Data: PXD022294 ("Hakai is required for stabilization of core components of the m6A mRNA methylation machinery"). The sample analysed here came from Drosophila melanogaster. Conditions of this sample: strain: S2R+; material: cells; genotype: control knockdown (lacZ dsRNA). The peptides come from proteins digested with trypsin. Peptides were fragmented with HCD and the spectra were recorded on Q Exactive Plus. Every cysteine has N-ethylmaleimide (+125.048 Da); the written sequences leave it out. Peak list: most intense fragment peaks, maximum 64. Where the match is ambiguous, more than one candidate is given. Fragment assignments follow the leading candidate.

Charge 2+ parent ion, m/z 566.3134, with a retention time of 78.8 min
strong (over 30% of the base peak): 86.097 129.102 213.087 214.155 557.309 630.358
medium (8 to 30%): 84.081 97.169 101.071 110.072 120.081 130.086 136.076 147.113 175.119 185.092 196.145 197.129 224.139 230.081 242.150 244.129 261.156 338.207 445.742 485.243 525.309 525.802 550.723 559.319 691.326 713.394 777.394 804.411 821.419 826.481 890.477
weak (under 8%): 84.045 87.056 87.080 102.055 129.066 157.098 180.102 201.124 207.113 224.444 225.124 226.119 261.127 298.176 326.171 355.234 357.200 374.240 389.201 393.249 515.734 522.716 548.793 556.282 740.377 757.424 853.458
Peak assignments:
ion	m/z
Q-NH3 immonium	84.045
K-NH3 immonium	84.081
L/I immonium	86.097
N immonium	87.056
a1	101.071
internal AG	129.066
y1-H2O	129.102
y1-NH3	130.086
y1	147.113
a2	214.155
b2-H2O	224.139
b2-NH3	225.124
b2	242.150
y2-NH3	244.129
internal LM[+15.9949]	261.127
y2	261.156
b3-NH3	338.207
b3	355.234
y7-CH4SO++	357.200
y3	374.240
y7++	389.201
y8++	445.742
b4-NH3	485.243
b5-NH3	556.282
precursor-H2O++	557.309
y5	559.319
y6	630.358
y7-CH4SO	713.394
b7-H2O	740.377
y7	777.394
y8-CH4SO	826.481
b8-H2O	853.458
y8	890.477
Peptide call: QLLM[+15.9949]AGQINK, probability 0.99
Elemental formula: C48H86N14O15S
Calculated mass: 1130.6118 Da
Error: +0.4 ppm
Explained intensity: 65%
Bond coverage: 7 of 9
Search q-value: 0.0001
Source protein: Enhancer of mRNA-decapping protein 4 homolog (Ge-1, Q9VKK1)
Protein's organism: Drosophila melanogaster
Precursor neutral mass: 1130.612 Da